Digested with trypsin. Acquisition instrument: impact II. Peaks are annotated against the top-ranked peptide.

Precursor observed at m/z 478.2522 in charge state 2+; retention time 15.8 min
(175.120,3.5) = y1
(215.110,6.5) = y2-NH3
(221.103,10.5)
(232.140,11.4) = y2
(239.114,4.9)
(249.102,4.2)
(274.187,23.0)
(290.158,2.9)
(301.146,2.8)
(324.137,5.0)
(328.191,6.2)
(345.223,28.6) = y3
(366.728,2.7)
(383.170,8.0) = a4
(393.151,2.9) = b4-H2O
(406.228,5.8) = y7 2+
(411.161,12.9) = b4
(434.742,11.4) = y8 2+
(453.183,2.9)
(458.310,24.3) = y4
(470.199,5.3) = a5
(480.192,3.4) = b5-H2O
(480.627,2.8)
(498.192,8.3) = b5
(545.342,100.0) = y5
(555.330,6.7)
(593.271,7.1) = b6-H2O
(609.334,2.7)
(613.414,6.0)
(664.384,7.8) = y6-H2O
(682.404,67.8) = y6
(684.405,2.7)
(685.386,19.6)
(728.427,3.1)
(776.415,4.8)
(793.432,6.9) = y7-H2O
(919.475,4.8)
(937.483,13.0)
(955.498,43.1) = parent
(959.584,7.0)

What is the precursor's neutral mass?
954.490 Da = 2 × (m/z − 1.00728).

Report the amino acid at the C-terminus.
R = arginine.

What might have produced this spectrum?
SGEHSIIGR (high)

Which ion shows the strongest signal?
m/z: 545.342 | Ion: y5 | Description: the last 5 residues (SIIGR), charge 1+

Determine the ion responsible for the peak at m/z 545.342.
The signal at m/z 545.342 corresponds to y5, namely the last 5 residues (SIIGR), charge 1+.

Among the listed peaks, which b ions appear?
b4 and b5.